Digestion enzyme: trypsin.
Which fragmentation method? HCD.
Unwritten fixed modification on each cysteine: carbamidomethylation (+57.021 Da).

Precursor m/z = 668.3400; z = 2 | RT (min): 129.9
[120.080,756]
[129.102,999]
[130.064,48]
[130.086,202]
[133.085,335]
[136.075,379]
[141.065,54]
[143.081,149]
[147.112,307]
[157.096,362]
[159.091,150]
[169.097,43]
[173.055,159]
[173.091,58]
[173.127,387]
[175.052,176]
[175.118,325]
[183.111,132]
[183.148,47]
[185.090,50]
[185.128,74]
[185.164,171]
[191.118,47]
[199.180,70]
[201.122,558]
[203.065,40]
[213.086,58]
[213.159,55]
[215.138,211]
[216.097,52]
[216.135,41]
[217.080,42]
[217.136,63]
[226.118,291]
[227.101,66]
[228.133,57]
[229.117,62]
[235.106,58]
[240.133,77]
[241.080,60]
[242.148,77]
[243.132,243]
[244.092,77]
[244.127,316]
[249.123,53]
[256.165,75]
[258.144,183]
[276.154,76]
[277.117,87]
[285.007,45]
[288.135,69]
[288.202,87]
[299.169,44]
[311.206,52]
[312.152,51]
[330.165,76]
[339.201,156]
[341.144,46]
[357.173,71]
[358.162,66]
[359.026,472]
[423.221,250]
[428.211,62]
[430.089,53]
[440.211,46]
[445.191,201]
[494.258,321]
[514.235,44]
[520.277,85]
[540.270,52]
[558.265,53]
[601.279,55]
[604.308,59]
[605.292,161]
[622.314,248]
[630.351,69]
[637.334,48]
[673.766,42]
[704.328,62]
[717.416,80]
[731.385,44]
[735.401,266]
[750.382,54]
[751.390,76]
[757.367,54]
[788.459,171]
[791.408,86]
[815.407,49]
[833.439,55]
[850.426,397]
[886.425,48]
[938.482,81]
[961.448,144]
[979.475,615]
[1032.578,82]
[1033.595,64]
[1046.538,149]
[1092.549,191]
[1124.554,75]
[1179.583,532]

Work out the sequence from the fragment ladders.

Precursor: m/z 668.3400; charge: 2+; neutral mass: 1334.665 Da.

y ions, from the C-terminus, starting at water plus a proton (19.018):
y1 147.112: +128.094 = K
y2 276.154: +129.042 = E
y3 423.221: +147.067 = F
y4 494.258: +71.037 = A
y5 622.314: +128.056 = Q
y6 735.401: +113.087 = L/I
y7 850.426: +115.025 = D
y8 979.475: +129.049 = E
y9 1092.549: +113.074 = L/I
y10 1179.583: +87.034 = S
From the last y ion to the intact peptide (MH+): 156.09 = a gap that may be R, or G + V (this step gives no order)

b series | from N-terminus | start H+ (1.007):
b? 157.096: +156.089 = a gap that may be R, or G + V (this step gives no order)
b? 244.127: +87.031 = S
b? 601.279: +357.152 = a gap, left open

Putting the steps together: <gap 156.089>SLEDLQAFEK. This is not a full sequence. Read L as L or I.

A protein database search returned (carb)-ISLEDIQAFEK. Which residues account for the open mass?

Gap 156.089 -> (carb)-I (156.090)
Peptide mass: 1334.672 Da (calculated).

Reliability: very strong, 99%
Peak assignments:
| m/z | ion |
|---|---|
| 120.080 | Imm-F |
| 129.102 | a1 |
| 130.086 | y1-NH3 |
| 147.112 | y1 |
| 157.096 | b1 |
| 173.127 | internal SL-CO |
| 183.111 | internal SL-H2O |
| 201.122 | internal SL |
| 215.138 | internal LE-CO |
| 216.135 | a2 |
| 226.118 | b2-H2O |
| 229.117 | internal DI |
| 242.148 | internal IQ |
| 243.132 | internal LE |
| 244.127 | b2 |
| 249.123 | internal FE-CO |
| 258.144 | y2-H2O |
| 276.154 | y2 |
| 277.117 | internal FE |
| 312.152 | internal SLE-H2O |
| 330.165 | internal SLE |
| 339.201 | b3-H2O |
| 357.173 | internal DIQ |
| 358.162 | internal LED |
| 423.221 | y3 |
| 428.211 | internal DIQA |
| 445.191 | internal SLED |
| 494.258 | y4 |
| 601.279 | b5 |
| 604.308 | y5-H2O |
| 605.292 | y5-NH3 |
| 622.314 | y5 |
| 735.401 | y6 |
| 850.426 | y7 |
| 979.475 | y8 |
| 1092.549 | y9 |
| 1179.583 | y10 |